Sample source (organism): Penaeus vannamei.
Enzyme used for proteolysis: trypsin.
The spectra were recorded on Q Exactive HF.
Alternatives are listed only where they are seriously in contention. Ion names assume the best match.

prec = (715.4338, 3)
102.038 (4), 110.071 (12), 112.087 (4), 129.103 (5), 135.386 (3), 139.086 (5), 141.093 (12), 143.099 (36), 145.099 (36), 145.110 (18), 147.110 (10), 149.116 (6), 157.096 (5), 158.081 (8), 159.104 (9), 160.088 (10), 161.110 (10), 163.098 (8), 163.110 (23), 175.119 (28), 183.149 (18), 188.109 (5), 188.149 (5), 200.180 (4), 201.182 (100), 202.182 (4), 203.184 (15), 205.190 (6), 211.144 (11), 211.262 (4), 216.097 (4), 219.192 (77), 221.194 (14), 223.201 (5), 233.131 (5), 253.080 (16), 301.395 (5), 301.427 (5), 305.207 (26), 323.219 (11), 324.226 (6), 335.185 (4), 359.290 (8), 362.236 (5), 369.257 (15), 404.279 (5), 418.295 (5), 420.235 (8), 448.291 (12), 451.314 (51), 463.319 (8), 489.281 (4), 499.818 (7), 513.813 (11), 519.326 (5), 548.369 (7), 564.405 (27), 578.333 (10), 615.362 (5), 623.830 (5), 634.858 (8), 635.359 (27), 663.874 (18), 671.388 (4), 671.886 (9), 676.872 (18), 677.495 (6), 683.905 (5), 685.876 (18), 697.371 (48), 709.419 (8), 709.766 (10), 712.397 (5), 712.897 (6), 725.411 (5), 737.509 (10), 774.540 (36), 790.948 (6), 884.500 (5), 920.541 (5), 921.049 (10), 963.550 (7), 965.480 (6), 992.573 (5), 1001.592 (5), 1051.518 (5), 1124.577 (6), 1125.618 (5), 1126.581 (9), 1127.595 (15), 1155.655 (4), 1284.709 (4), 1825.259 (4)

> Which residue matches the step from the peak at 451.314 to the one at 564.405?
For a gap of 113.091, the match is leucine or isoleucine (L/I), with residue mass 113.084.

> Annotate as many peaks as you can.
451.314 y1
564.405 y2
677.495 y3
774.540 y4
737.509 b1
369.257 b1²⁺
448.291 b3²⁺
513.813 b4²⁺
1155.655 b5
578.333 b5²⁺
635.359 b6²⁺
685.876 b7²⁺
790.948 b9²⁺
676.872 b7-H2O²⁺
725.411 b8-H2O²⁺
709.419 p-H2O³⁺
709.766 p-NH3³⁺
324.226 PIL internal

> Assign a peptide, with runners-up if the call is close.
(+304.21)-K(+304.21)TGMENTPILK(+304.21)
ID confidence: 0.99

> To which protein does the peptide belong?
Na(+)/K(+)-exchanging ATPase (C7M84_013239, A0A423SWH3), residues 624 to 634; it is shared, with other genes numbering 9.